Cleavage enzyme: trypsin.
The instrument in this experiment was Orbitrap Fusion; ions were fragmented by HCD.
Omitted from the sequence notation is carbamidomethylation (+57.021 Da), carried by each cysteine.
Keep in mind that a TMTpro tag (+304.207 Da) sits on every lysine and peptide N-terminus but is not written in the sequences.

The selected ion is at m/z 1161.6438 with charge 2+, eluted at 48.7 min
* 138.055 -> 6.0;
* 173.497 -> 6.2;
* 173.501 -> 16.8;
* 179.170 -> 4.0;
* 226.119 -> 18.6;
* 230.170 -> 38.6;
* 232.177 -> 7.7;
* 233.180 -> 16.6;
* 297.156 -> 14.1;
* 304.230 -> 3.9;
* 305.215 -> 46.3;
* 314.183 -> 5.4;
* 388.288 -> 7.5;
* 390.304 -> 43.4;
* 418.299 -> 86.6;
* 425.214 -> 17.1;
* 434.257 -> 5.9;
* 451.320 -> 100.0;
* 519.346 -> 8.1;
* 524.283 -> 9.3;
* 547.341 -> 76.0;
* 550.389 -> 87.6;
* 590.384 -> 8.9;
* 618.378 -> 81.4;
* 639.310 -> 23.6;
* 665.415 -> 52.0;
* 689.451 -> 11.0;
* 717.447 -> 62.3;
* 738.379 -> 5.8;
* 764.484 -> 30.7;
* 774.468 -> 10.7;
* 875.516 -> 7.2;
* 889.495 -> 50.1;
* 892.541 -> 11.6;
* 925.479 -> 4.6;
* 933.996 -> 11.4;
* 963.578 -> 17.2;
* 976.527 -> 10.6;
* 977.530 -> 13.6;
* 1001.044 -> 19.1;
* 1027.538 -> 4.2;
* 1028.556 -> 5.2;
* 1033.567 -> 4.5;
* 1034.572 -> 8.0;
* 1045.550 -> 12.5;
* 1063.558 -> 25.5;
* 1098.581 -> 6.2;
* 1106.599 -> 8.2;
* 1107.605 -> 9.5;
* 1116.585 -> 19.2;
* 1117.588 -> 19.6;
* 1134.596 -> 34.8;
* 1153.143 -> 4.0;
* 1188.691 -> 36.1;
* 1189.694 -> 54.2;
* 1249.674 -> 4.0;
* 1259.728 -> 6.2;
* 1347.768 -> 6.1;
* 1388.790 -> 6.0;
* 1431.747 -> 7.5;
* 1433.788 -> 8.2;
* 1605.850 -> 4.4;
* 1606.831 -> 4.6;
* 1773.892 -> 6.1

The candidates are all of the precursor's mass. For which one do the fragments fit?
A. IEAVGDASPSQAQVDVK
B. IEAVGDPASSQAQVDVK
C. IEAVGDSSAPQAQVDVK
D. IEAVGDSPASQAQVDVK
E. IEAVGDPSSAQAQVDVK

C fits best. In terms of matched b and y ions, the counts are 14 for A, 14 for B, 19 for C, 15 for D and 14 for E.

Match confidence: very strong, 99%
Peak identities: 226.119 [internal PQ]; 297.156 [internal APQ]; 305.215 [tag ion]; 390.304 [a1]; 418.299 [b1]; 425.214 [internal PQAQ]; 451.320 [y1]; 519.346 [a2]; 524.283 [internal PQAQV]; 547.341 [b2]; 550.389 [y2]; 590.384 [a3]; 618.378 [b3]; 639.310 [internal PQAQVD]; 665.415 [y3]; 689.451 [a4]; 717.447 [b4]; 764.484 [y4]; 774.468 [b5]; 875.516 [y5-NH3]; 889.495 [b6]; 892.541 [y5]; 963.578 [y6]; 976.527 [b7]; 1045.550 [b8-H2O]; 1063.558 [b8]; 1106.599 [a9]; 1107.605 [a9 isotope]; 1116.585 [b9-H2O]; 1117.588 [b9-H2O isotope]; 1134.596 [b9]; 1188.691 [y8]; 1259.728 [y9]; 1433.788 [y11]; 1605.850 [y13]